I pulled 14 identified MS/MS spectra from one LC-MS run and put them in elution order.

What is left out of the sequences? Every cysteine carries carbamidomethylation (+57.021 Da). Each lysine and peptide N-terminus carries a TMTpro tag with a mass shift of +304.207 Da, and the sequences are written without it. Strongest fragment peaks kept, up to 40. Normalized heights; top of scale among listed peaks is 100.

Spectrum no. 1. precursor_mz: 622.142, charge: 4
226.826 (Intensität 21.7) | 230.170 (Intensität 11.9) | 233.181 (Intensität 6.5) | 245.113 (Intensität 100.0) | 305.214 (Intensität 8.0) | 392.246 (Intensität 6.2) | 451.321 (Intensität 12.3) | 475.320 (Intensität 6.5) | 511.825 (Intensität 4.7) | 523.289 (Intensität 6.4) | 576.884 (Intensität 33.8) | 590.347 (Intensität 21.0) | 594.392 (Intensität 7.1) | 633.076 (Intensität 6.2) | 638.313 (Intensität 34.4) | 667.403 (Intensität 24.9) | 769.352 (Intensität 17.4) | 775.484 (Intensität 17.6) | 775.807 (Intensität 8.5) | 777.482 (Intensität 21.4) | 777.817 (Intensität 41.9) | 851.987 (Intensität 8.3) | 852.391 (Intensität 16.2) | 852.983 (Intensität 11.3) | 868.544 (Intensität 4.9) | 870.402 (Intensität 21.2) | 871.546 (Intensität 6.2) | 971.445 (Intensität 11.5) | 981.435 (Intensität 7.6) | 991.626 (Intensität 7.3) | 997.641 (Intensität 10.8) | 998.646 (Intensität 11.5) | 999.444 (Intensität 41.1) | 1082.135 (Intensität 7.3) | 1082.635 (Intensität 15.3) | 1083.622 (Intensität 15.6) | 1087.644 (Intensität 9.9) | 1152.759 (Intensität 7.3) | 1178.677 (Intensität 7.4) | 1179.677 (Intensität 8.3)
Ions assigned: 451.321 is y1; 1152.759 is y5; 576.884 is y5^2+; 475.320 is b2; 590.347 is b3; 511.825 is b4^2+; 667.403 is b7^2+; 305.214 is tag ion
Proposed peptide: AVDKPVDPATKK - 0.90

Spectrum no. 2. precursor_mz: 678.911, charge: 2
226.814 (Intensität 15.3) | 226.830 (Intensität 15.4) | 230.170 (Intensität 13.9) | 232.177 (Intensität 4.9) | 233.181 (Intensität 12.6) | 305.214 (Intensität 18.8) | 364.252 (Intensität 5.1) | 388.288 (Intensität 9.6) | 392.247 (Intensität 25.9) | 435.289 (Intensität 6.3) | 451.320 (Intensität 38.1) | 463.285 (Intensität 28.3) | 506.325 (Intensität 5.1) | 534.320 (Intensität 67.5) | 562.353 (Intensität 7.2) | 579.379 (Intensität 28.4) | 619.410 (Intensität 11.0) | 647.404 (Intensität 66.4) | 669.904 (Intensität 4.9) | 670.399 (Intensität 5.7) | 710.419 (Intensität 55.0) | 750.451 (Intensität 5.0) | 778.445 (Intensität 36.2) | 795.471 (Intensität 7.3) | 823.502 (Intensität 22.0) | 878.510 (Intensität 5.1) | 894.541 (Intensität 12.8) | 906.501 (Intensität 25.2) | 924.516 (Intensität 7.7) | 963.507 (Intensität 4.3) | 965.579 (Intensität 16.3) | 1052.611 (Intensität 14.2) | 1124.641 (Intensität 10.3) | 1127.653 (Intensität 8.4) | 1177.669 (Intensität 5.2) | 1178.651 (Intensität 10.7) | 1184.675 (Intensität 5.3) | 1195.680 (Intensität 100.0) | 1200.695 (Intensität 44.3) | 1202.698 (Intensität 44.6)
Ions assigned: 451.320 is y1; 579.379 is y2; 710.419 is y3; 823.502 is y4; 894.541 is y5; 965.579 is y6; 392.247 is b1; 463.285 is b2; 534.320 is b3; 647.404 is b4; 778.445 is b5; 906.501 is b6; 562.353 is y2-17; 364.252 is a1; 435.289 is a2; 506.325 is a3; 619.410 is a4; 750.451 is a5; 878.510 is a6; 669.904 is precursor-18^2+; 670.399 is precursor-17^2+; 305.214 is tag ion
Proposed peptide: SAAIMQK - 0.99

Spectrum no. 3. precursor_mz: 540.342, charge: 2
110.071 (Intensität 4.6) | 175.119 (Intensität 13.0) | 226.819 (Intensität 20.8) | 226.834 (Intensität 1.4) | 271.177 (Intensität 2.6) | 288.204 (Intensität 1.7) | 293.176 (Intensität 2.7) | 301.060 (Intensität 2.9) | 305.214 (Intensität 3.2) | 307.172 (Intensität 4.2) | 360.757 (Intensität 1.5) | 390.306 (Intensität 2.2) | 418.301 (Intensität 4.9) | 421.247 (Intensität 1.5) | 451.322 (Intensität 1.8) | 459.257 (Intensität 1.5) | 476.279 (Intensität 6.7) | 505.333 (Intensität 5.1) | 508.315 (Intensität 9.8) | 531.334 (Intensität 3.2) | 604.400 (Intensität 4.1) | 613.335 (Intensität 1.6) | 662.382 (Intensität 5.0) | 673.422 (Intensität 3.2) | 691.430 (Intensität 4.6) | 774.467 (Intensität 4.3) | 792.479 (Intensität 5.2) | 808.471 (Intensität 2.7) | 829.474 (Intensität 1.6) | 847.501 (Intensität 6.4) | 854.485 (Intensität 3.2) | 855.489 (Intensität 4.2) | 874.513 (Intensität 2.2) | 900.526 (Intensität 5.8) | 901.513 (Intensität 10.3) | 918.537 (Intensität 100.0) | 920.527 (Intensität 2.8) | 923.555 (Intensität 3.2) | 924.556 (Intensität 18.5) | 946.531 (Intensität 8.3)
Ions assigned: 175.119 is y1; 288.204 is y2; 476.279 is y4; 662.382 is y6; 418.301 is b1; 505.333 is b2; 604.400 is b3; 691.430 is b4; 792.479 is b5; 271.177 is y2-17; 459.257 is y4-17; 673.422 is b4-18; 774.467 is b5-18; 390.306 is a1; 531.334 is precursor-18^2+; 305.214 is tag ion
Proposed peptide: ISVSTLR - 0.99

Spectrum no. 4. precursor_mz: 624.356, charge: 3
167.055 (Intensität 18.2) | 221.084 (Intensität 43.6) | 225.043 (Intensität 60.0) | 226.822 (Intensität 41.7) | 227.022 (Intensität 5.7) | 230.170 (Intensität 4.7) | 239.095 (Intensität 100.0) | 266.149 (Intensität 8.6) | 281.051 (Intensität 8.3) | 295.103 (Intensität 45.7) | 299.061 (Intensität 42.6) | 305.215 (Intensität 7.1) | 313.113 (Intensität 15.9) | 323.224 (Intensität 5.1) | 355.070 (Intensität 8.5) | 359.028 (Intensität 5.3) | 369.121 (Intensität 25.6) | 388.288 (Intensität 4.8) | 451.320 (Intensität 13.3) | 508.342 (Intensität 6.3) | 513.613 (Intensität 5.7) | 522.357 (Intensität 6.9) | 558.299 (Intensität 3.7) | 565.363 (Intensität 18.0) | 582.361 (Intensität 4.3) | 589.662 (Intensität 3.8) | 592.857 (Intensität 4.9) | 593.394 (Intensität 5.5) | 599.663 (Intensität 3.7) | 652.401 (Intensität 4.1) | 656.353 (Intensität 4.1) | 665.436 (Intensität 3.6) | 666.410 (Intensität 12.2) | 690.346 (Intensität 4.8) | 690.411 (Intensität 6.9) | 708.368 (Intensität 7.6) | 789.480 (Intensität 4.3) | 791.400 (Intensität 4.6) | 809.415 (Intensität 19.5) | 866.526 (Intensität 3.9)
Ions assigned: 451.320 is y1; 508.342 is y2; 565.363 is y3; 666.410 is y4; 866.526 is y6; 708.368 is b5; 809.415 is b6; 791.400 is b6-18; 305.215 is tag ion
Proposed peptide: GSMAGTPVSITGGK - 0.99

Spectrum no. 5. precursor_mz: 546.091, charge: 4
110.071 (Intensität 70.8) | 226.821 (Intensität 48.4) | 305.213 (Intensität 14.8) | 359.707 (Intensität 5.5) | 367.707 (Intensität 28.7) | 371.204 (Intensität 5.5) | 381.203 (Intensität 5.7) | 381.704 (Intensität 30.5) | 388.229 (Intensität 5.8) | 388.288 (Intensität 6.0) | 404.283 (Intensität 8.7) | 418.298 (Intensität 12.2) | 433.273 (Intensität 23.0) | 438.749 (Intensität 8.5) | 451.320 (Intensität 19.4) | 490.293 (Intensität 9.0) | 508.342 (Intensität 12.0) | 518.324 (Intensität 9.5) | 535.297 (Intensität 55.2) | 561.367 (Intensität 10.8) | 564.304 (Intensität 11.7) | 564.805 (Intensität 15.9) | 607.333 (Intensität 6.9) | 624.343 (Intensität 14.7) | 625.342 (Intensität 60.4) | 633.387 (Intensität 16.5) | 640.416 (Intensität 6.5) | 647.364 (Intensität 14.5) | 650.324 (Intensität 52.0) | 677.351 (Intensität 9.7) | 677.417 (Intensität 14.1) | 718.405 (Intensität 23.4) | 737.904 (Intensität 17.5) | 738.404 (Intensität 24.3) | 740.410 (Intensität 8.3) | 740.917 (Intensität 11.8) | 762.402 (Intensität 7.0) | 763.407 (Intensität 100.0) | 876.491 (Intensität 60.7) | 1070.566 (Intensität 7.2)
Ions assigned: 451.320 is y1; 677.417 is y3; 640.416 is y6^2+; 404.283 is b1; 518.324 is b2; 647.364 is b3; 718.405 is b4; 305.213 is tag ion
Proposed peptide: VNEALAGKLPEK - 0.90
Probable co-eluting peptide: YTGHLIDFNVR, charge 3, m/z 546.97; its peaks: 388.229 is y3; 535.297 is y4; 650.324 is y5; 763.407 is b4; 876.491 is b5

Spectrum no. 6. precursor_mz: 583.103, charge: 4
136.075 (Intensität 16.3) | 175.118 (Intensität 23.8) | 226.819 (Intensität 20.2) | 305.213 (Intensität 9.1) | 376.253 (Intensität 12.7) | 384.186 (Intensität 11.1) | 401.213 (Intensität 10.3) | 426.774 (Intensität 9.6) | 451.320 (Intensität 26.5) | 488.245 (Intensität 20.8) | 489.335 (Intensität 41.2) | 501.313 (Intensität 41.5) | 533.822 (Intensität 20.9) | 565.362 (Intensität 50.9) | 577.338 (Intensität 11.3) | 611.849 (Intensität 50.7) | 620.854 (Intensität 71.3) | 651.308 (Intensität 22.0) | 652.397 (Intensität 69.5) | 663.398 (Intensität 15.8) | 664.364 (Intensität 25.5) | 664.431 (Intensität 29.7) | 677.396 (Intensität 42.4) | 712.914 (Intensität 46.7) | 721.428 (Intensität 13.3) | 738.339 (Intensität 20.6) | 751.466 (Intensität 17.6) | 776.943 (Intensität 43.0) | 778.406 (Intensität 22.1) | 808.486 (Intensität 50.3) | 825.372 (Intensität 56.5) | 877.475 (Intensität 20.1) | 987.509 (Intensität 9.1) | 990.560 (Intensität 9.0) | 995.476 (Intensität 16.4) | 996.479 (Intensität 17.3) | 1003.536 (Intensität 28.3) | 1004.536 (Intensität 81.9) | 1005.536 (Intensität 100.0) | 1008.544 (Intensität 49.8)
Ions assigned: 451.320 is y1; 565.362 is y2; 664.431 is y3; 426.774 is b2^2+; 533.822 is b4^2+; 577.338 is b5^2+; 620.854 is b6^2+; 677.396 is b7^2+; 712.914 is b8^2+; 776.943 is b9^2+; 611.849 is b6-18^2+; 305.213 is tag ion
Proposed peptide: KDVDSSIAQIVNK - 0.99
Probable co-eluting peptide: ALYVGISSYSPER, charge 3, m/z 582.65; its peaks: 175.118 is y1; 401.213 is y3; 488.245 is y4; 489.335 is b2; 651.308 is y5; 652.397 is b3; 738.339 is y6; 751.466 is b4; 808.486 is b5; 825.372 is y7; 995.476 is y9

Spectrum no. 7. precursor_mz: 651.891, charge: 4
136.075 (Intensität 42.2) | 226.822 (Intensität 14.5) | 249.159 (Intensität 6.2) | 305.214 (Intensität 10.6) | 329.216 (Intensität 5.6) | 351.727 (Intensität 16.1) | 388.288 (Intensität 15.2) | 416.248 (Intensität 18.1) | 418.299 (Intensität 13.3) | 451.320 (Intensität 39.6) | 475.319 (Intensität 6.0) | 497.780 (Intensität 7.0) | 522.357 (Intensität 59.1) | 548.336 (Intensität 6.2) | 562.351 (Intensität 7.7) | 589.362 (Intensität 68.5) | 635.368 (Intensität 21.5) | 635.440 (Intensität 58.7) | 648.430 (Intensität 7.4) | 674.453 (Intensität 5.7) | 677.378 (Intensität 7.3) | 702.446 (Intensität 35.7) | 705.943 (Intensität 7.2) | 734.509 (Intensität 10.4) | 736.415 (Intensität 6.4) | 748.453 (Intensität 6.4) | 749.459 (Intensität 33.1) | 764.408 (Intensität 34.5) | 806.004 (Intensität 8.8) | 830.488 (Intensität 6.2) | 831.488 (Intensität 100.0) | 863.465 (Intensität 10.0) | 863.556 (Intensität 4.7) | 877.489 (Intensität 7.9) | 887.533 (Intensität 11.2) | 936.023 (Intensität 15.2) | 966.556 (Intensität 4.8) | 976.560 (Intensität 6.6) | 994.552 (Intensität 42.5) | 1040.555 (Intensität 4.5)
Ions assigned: 451.320 is y1; 522.357 is y2; 635.440 is y3; 734.509 is y4; 863.556 is y5; 648.430 is y6^2+; 705.943 is y7^2+; 749.459 is y8^2+; 806.004 is y9^2+; 887.533 is y10^2+; 418.299 is b1; 475.319 is b2; 589.362 is b3; 702.446 is b4; 831.488 is b5; 994.552 is b6; 936.023 is b11^2+; 674.453 is a4; 966.556 is a6; 548.336 is int. DK; 562.351 is int. KE; 635.368 is int. SDK; 677.378 is int. DKE; 748.453 is int. ISDK; 764.408 is int. SDKE; 136.075 is immonium Y; 305.214 is tag ion
Proposed peptide: IGNIEYISDKEVLAK - 0.99

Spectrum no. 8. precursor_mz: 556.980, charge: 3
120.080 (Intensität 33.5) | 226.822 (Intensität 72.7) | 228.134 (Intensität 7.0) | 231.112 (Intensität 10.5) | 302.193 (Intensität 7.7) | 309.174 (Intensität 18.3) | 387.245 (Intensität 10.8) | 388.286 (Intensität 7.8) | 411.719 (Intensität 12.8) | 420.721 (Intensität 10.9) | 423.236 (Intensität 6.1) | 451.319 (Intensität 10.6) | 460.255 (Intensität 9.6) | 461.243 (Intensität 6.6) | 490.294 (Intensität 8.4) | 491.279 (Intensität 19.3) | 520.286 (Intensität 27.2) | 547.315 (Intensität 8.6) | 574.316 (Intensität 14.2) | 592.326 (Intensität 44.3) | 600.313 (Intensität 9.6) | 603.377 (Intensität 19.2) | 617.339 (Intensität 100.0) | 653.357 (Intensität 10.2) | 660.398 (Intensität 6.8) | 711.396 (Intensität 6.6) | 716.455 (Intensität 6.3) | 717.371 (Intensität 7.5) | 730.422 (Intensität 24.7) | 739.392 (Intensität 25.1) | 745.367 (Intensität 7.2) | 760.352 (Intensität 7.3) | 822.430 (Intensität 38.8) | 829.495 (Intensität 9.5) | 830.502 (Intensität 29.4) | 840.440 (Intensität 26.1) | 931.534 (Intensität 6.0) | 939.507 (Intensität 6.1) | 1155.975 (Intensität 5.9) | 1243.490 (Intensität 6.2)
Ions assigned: 423.236 is y3; 520.286 is y4; 617.339 is y5; 309.174 is y5^2+; 730.422 is y6; 829.495 is y7; 491.279 is b2; 592.326 is b3; 739.392 is b4; 840.440 is b5; 939.507 is b6; 600.313 is y5-17; 574.316 is b3-18; 822.430 is b5-18; 711.396 is a4; 120.080 is immonium F
Proposed peptide: GETFTVLPPTFR - 0.99

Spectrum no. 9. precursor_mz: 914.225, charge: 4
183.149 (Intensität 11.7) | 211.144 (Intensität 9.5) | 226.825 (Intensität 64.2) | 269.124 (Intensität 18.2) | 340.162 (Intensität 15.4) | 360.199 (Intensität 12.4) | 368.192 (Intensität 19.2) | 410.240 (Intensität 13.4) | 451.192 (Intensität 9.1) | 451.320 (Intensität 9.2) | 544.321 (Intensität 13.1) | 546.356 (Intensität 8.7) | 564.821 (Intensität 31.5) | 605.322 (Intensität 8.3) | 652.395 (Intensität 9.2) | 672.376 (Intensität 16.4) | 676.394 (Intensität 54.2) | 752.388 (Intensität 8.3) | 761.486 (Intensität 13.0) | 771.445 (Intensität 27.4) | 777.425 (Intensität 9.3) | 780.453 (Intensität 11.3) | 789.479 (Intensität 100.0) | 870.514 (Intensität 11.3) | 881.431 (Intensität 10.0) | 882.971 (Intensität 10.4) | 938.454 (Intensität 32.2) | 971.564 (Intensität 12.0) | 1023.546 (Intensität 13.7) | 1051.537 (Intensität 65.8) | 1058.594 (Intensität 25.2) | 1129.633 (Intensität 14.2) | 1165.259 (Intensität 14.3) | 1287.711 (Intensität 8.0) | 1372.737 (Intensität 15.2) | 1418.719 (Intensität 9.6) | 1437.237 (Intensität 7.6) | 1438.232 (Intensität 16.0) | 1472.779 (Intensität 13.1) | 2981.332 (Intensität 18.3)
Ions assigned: 360.199 is y3; 544.321 is y5; 672.376 is y6; 771.445 is y7; 870.514 is y8; 971.564 is y9; 1058.594 is y10; 1129.633 is y11; 1472.779 is y15; 676.394 is b4; 789.479 is b5; 777.425 is y16-18^2+; 761.486 is a5; 269.124 is int. PGN; 340.162 is int. PGNA
Proposed peptide: VTGNIPGNAAGFYGSLSGDVTGGQASTVVQALQGR - 0.90

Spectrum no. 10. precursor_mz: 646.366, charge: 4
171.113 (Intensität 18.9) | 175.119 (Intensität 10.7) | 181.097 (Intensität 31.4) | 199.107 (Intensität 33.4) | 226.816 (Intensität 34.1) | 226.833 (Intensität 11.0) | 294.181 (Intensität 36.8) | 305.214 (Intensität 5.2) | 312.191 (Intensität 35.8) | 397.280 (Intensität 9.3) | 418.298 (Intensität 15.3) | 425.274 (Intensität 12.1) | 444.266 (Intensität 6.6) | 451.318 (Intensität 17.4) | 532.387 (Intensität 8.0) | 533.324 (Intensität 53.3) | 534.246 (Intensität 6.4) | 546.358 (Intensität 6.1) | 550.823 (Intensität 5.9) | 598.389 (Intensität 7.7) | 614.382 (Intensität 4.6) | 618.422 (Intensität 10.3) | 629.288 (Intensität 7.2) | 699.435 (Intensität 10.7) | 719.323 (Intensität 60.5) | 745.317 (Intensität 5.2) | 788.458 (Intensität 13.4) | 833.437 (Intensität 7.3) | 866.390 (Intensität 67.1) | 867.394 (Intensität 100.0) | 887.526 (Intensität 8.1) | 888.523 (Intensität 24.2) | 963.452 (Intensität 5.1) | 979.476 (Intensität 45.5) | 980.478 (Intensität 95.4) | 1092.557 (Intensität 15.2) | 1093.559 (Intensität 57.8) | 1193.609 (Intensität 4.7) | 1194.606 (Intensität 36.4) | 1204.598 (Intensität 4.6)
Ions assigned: 451.318 is y1; 598.389 is y2; 699.435 is y3; 418.298 is b1; 546.358 is b2; 788.458 is b5; 887.526 is b6; 305.214 is tag ion
Proposed peptide: LQGGQVNVDDLAANALTFK - 0.90

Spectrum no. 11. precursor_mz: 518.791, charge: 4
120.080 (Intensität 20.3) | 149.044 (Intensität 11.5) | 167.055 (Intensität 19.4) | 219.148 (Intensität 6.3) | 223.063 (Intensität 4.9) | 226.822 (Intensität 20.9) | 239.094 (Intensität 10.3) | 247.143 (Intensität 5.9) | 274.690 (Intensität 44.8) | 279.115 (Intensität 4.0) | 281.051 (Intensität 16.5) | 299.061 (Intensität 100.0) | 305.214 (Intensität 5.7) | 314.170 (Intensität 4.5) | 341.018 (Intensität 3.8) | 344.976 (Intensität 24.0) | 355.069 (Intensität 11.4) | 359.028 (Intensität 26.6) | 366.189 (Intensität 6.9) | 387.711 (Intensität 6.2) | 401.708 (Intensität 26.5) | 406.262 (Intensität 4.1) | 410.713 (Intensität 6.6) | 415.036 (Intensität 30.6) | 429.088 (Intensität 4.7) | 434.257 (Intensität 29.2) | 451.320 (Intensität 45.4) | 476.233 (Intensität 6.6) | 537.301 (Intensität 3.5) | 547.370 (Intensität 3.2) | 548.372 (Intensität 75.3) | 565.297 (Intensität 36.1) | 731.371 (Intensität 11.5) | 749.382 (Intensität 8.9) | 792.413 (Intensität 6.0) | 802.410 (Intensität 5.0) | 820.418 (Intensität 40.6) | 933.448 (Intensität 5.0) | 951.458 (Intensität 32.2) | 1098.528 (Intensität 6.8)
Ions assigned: 451.320 is y1; 548.372 is y2; 274.690 is y2^2+; 434.257 is b1; 565.297 is b2; 749.382 is b4; 820.418 is b5; 951.458 is b6; 1098.528 is b7; 731.371 is b4-18; 802.410 is b5-18; 933.448 is b6-18; 406.262 is a1; 537.301 is a2; 219.148 is int. FV-28; 247.143 is int. FV; 279.115 is int. MF; 314.170 is int. VVD; 120.080 is immonium F; 305.214 is tag ion
Proposed peptide: EMPSAMFVVDLPK - 0.99

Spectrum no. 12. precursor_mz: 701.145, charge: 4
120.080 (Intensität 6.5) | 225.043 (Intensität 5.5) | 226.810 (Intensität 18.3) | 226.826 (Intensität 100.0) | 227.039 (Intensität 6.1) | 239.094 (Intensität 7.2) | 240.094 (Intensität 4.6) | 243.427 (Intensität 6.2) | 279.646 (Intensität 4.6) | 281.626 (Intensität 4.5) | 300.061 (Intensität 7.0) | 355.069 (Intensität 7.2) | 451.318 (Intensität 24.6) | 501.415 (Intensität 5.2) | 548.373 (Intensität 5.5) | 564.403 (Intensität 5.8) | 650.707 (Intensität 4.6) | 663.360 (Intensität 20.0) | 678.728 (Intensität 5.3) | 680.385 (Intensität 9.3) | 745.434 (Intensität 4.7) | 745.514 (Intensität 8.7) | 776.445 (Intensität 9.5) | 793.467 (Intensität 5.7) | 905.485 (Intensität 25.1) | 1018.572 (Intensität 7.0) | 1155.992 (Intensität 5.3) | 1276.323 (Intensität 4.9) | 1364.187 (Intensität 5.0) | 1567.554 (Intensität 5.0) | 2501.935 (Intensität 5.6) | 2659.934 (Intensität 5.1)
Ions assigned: 451.318 is y1; 680.385 is y3; 793.467 is y4; 663.360 is b4; 776.445 is b5; 905.485 is b6; 1018.572 is b7; 120.080 is immonium F
Proposed peptide: VSGDIELVPVFTAGVGYLNDK - 0.90

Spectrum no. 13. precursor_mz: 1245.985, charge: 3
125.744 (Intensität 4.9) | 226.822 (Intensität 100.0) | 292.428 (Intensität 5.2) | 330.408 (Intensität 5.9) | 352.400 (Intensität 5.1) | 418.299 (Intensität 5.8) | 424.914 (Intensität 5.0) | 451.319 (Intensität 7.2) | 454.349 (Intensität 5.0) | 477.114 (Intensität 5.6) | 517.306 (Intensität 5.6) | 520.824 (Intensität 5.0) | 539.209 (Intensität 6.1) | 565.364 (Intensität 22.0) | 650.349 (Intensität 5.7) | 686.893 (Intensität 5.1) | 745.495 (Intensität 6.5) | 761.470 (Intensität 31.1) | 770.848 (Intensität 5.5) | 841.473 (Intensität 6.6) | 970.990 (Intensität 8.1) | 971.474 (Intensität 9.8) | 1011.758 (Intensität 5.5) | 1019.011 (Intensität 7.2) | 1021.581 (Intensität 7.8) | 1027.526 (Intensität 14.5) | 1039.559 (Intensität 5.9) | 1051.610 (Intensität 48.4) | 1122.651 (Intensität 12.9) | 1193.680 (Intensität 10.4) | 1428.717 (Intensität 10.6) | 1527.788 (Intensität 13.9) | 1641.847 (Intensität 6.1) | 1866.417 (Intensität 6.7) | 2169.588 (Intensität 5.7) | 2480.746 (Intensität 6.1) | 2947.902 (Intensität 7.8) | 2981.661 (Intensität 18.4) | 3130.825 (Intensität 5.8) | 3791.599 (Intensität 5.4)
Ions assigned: 451.319 is y1; 565.364 is y3; 841.473 is y5; 1051.610 is y7; 1122.651 is y8; 1193.680 is y9; 418.299 is b1; 761.470 is b4; 1021.581 is b6; 1428.717 is b9; 1527.788 is b10; 1641.847 is b11; 517.306 is y7-18^2+; 1039.559 is y18-17^2+; 539.209 is int. PYYD
Proposed peptide: ILTEPYYDEVNGQNLLMSSAAAPLFEGGK - 0.90

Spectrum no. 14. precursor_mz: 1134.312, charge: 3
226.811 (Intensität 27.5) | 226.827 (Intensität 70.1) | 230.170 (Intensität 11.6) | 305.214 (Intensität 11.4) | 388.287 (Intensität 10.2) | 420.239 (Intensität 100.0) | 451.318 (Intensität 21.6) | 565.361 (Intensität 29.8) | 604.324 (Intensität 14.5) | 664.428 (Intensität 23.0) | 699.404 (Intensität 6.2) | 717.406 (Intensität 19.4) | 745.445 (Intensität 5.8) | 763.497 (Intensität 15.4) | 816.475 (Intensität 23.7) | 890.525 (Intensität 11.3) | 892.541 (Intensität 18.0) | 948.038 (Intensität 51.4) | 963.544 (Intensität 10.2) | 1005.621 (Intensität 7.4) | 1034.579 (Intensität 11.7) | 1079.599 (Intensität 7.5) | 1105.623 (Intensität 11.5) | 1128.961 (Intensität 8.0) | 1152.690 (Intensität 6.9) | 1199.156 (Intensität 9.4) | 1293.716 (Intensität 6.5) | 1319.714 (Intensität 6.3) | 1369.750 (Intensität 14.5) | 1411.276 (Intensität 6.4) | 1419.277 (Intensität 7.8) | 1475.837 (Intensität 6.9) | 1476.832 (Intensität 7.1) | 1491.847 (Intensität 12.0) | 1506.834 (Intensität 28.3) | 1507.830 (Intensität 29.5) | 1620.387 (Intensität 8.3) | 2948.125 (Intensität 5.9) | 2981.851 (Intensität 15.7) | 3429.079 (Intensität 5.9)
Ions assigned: 451.318 is y1; 565.361 is y2; 664.428 is y3; 763.497 is y4; 892.541 is y5; 1005.621 is y6; 1152.690 is y7; 1506.834 is y10; 420.239 is b1; 604.324 is b3; 717.406 is b4; 816.475 is b5; 963.544 is b6; 1034.579 is b7; 1105.623 is b8; 890.525 is b11^2+; 948.038 is b12^2+; 1319.714 is b18^2+; 699.404 is b4-18; 305.214 is tag ion; 1507.830 is y10 isotope
Proposed peptide: DPSIVFAAIEKDPEQFIEVVNK - 0.99

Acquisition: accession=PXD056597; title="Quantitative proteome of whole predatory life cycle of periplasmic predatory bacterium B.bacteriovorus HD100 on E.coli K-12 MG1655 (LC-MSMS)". The sample was sourced from Bdellovibrio bacteriovorus HD100. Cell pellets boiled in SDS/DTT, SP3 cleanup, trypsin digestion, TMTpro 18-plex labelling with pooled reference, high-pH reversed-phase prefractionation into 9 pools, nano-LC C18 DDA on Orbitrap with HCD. Sample conditions: strain: HD100 and K-12 MG1655; material: cell pellet; genotype: wild type; medium: Ca/HEPES buffer. The enzyme used for digestion was trypsin. Tandem mass spectra were obtained on Orbitrap Fusion Lumos.